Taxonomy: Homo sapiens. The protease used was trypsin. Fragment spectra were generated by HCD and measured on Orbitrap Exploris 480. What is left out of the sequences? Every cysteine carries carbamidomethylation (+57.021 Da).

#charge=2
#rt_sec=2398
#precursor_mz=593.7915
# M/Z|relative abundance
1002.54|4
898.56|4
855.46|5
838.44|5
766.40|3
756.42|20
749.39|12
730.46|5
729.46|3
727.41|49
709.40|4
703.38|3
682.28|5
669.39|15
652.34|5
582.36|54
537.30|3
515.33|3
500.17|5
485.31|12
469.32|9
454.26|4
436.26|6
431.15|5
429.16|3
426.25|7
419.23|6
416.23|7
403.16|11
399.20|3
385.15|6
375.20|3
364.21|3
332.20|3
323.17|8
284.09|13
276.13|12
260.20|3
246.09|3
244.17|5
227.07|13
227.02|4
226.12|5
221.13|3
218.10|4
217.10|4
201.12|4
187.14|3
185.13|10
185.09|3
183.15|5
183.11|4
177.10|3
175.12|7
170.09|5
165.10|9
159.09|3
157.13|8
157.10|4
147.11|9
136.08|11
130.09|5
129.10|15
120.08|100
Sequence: EN[Ammonia-loss]GFSSPPQIK
Estimated probability: 0.75
Measured neutral mass: 1185.568 Da
Fragment ions:
147.11 y1
260.20 y2
485.31 y4
582.36 y5
669.39 y6
756.42 y7
227.07 b2
284.09 b3
431.15 b4
129.10 y1-H2O
130.09 y1-NH3
500.17 b5-H2O
403.16 a4
157.10 int SP-CO
185.09 int SP
226.12 int PQ
323.17 int PPQ
436.26 int PPQI
120.08 imm. F